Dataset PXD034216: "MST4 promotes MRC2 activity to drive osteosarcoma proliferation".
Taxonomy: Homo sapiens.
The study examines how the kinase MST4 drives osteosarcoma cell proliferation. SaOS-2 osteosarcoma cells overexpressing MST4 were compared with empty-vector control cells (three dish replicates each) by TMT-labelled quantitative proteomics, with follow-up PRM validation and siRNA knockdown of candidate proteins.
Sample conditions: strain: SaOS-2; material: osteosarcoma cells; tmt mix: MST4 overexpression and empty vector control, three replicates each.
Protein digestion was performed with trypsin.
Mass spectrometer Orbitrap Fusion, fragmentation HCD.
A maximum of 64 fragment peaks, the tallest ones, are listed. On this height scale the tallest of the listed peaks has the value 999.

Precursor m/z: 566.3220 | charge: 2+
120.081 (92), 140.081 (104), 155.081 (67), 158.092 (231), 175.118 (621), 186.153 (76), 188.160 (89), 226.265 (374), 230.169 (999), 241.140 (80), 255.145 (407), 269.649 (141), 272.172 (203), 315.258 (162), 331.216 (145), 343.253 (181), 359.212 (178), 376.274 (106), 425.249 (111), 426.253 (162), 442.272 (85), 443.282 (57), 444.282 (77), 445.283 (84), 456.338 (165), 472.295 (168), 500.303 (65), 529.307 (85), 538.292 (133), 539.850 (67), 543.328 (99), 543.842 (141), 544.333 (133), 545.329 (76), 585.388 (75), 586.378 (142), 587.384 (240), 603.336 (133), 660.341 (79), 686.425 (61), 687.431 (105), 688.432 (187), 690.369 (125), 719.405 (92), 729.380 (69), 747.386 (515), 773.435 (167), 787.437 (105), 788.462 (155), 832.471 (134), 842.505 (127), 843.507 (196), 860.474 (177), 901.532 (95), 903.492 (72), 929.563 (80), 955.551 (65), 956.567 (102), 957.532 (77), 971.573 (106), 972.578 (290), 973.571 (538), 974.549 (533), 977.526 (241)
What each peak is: y1-NH3+ (158.092); y1+ (175.118); cleaved tag (230.169); y2-NH3+ (255.145); y2+ (272.172); a1+ (331.216); b1+ (359.212); y4-NH3+ (425.249); y4+ (442.272); b2+ (472.295); y5+ (529.307); b3+ (603.336); y6+ (660.341); b4+ (690.369); b5-H2O+ (729.380); b5+ (747.386); y7+ (773.435); b6+ (860.474); b7+ (957.532)
Match: [TMT6plex]-ELMSGLPR
Conf.: 0.99
PTMs: a TMT 6/10/11-plex tag on the N-terminus
Explained intensity: 41%
Backbone bonds with an ion: 7 of 7
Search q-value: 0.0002
From protein: Probable ATP-dependent RNA helicase DDX59 (DDX59, Q5T1V6)
Order not fixed by the main ion series: none